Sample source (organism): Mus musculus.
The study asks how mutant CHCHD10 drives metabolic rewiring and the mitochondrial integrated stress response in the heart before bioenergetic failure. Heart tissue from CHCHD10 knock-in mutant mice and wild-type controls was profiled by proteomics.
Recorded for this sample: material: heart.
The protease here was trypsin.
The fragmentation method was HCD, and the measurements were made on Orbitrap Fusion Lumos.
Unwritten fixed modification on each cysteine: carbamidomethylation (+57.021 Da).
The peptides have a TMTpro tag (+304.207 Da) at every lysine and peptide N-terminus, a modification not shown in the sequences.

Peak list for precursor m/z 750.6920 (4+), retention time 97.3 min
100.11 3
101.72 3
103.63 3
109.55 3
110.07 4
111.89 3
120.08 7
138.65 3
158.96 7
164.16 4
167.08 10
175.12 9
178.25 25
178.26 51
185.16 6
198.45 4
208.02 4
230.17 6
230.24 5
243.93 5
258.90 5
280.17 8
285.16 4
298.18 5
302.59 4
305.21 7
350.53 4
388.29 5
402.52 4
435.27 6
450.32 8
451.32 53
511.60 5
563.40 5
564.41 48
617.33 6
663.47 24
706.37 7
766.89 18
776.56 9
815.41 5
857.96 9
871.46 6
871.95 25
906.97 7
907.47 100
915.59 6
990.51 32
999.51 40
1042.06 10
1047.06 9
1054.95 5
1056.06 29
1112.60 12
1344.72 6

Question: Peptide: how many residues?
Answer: A total of 22 residues.

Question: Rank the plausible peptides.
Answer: {"ASNEGQDLQREPLAPSLLLVLK": 0.99}

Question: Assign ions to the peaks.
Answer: 280.17 -> int PSL-H2O | 298.18 -> int PSL | 305.21 -> intact tag | 451.32 -> y1 | 564.41 -> y2 | 663.47 -> y3 | 706.37 -> b4 | 766.89 -> b11^2+ | 776.56 -> y4 | 815.41 -> b12^2+ | 871.95 -> b13^2+ | 907.47 -> b14^2+ | 990.51 -> b16-H2O^2+ | 999.51 -> b16^2+ | 1047.06 -> b17-H2O^2+ | 1056.06 -> b17^2+ | 1112.60 -> b18^2+

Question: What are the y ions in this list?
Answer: y1, y2, y3 and y4.

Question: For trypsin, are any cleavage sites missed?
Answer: Missed after R10; count 1.

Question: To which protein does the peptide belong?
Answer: Inositol hexakisphosphate and diphosphoinositol-pentakisphosphate kinase 1 (Ppip5k1, A2ARP1), residues 501 to 522.

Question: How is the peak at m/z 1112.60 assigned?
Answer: Peak m/z 1112.60 -> b18^2+: the first 18 residues (ASNEGQDLQREPLAPSLL), charge 2+.